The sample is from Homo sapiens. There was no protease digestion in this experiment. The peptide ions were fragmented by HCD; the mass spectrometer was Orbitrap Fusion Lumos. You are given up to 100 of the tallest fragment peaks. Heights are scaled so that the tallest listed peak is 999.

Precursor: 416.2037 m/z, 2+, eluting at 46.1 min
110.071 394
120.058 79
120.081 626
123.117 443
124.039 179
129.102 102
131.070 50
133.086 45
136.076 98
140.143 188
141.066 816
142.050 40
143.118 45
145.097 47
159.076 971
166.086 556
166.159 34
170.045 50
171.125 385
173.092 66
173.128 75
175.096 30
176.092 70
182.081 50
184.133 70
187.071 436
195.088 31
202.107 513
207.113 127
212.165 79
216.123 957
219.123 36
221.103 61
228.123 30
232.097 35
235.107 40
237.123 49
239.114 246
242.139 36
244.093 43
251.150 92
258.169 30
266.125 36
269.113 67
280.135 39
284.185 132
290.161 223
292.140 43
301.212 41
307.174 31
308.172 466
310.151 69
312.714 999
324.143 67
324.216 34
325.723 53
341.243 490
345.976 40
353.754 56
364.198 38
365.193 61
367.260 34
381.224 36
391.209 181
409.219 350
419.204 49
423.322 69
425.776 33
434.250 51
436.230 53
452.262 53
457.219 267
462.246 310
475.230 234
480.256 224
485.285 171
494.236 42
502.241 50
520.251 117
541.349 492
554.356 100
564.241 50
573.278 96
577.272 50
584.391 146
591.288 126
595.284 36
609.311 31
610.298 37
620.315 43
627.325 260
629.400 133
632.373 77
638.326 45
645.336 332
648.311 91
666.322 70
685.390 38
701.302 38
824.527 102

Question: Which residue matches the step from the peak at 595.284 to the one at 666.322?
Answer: The interval measures 71.038 and matches alanine (A), residue mass 71.037.

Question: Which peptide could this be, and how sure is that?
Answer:
#1 GEGIHTAF, probability 99%

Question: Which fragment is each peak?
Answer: y1+ 166.086, y2+ 237.123, y4+ 475.230, y6+ 645.336, b2+ 187.071, b3+ 244.093, b5+ 494.236, b6+ 595.284, b7+ 666.322, y4-H2O+ 457.219, y6-H2O+ 627.325, b6-H2O+ 577.272, b7-H2O+ 648.311, a2+ 159.076, a7+ 638.326, HTA-H2O internal 292.140, GIH internal 308.172, HTA internal 310.151, GIHT internal 409.219, Imm-H 110.071, Imm-F 120.081

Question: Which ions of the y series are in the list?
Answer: y1, y2, y4 and y6.

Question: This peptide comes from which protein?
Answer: Carbamoyl-phosphate synthase [ammonia], mitochondrial (CPS1, P31327), residues 1339 to 1346.

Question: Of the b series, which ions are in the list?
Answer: b2, b3, b5, b6 and b7.